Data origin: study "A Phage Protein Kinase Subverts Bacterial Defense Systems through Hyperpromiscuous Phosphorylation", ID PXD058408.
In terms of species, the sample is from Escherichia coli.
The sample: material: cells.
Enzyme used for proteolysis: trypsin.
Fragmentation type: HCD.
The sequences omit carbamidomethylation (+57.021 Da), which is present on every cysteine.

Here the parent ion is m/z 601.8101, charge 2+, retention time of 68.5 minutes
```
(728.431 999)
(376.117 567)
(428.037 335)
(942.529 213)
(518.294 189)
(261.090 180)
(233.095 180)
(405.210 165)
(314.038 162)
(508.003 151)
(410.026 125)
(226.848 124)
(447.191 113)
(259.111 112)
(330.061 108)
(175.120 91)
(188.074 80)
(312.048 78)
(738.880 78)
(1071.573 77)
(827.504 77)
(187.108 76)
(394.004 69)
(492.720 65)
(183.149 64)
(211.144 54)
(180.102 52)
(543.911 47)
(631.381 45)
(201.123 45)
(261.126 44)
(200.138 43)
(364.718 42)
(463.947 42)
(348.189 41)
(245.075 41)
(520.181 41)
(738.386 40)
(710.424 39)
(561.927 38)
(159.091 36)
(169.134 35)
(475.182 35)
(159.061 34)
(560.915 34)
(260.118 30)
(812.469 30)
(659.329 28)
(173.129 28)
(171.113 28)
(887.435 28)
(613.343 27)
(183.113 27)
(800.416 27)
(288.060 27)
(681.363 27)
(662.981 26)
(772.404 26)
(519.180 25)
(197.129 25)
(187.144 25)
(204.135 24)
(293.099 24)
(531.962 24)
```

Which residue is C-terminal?
That is lysine (K).

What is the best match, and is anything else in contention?
MEDVPIIGGGSK (99%)

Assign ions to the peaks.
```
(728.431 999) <y8>
(376.117 567) <b3>
(428.037 335) <?>
(942.529 213) <y10>
(518.294 189) <y6>
(261.090 180) <b2>
(233.095 180) <a2>
(405.210 165) <y5>
(314.038 162) <?>
(508.003 151) <?>
(410.026 125) <?>
(226.848 124) <?>
(447.191 113) <a4>
(259.111 112) <?>
(330.061 108) <?>
(175.120 91) <?>
(188.074 80) <?>
(312.048 78) <?>
(738.880 78) <?>
(1071.573 77) <y11>
(827.504 77) <y9>
(187.108 76) <?>
(394.004 69) <?>
(492.720 65) <?>
(183.149 64) <internal PI-CO>
(211.144 54) <internal PI>
(180.102 52) <?>
(543.911 47) <?>
(631.381 45) <y7>
(201.123 45) <?>
(261.126 44) <?>
(200.138 43) <?>
(364.718 42) <y8 2+>
(463.947 42) <?>
(348.189 41) <y4>
(245.075 41) <?>
(520.181 41) <?>
(738.386 40) <?>
(710.424 39) <y8-H2O>
(561.927 38) <?>
(159.091 36) <?>
(169.134 35) <internal VP-CO>
(475.182 35) <b4>
(159.061 34) <?>
(560.915 34) <?>
(260.118 30) <?>
(812.469 30) <?>
(659.329 28) <?>
(173.129 28) <?>
(171.113 28) <internal IG>
(887.435 28) <?>
(613.343 27) <?>
(183.113 27) <?>
(800.416 27) <?>
(288.060 27) <?>
(681.363 27) <?>
(662.981 26) <?>
(772.404 26) <?>
(519.180 25) <?>
(197.129 25) <internal VP>
(187.144 25) <?>
(204.135 24) <?>
(293.099 24) <?>
(531.962 24) <?>
```

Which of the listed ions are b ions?
b2, b3 and b4.